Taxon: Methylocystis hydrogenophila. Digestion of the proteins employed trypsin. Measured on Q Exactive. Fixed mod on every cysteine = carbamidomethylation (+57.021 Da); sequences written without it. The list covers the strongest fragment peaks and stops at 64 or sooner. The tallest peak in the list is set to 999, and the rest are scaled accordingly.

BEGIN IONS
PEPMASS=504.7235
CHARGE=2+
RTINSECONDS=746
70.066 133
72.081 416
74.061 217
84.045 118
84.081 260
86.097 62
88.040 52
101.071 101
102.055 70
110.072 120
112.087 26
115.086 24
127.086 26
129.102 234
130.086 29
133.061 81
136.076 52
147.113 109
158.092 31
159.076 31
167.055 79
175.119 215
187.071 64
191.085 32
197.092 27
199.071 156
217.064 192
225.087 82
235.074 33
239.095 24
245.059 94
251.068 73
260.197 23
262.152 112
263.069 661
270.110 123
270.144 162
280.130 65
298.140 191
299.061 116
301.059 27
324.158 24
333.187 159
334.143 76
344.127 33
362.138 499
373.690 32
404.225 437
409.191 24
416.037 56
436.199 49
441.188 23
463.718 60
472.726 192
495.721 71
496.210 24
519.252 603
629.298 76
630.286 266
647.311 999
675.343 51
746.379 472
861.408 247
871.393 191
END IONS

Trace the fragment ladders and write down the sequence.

Since the precursor at m/z 504.7235 has charge 2+, its neutral mass is 1007.432 Da.

Stepping through the y ions from the C-terminus, beginning from water plus a proton (19.018):
y1 175.119: +156.101 = R
y2 262.152: +87.033 = S
y3 333.187: +71.035 = A
y4 404.225: +71.038 = A
y5 519.252: +115.027 = D
y6 647.311: +128.059 = Q
y7 746.379: +99.068 = V
y8 861.408: +115.029 = D
Last y ion to MH+: 147.03 = M(+15.99)

In the b series, reading runs from the N-terminus and begins at a proton (1.007):
b2 263.069: +262.062 = a mass that would fit D + M(+15.99), or M + M
b3 362.138: +99.069 = V

This spectrum was matched to M(ox)DVQDAASR, which has a computed mass of 1007.434 Da.

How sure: 99%
Peak identities: 72.081 (imm. V), 84.045 (imm. Q-17), 88.040 (imm. D), 101.071 (imm. Q), 112.087 (imm. R-17), 158.092 (y1-17), 159.076 (internal AS), 175.119 (y1), 187.071 (internal DA), 199.071 (b2-64), 235.074 (a2), 245.059 (b2-18), 262.152 (y2), 263.069 (b2), 298.140 (b3-64), 324.158 (y6^2+), 333.187 (y3), 334.143 (a3), 344.127 (b3-18), 362.138 (b3), 373.690 (y7^2+), 404.225 (y4), 472.726 (precursor-64^2+), 495.721 (precursor-18^2+), 496.210 (precursor-17^2+), 519.252 (y5), 629.298 (y6-18), 630.286 (y6-17), 647.311 (y6), 746.379 (y7), 861.408 (y8)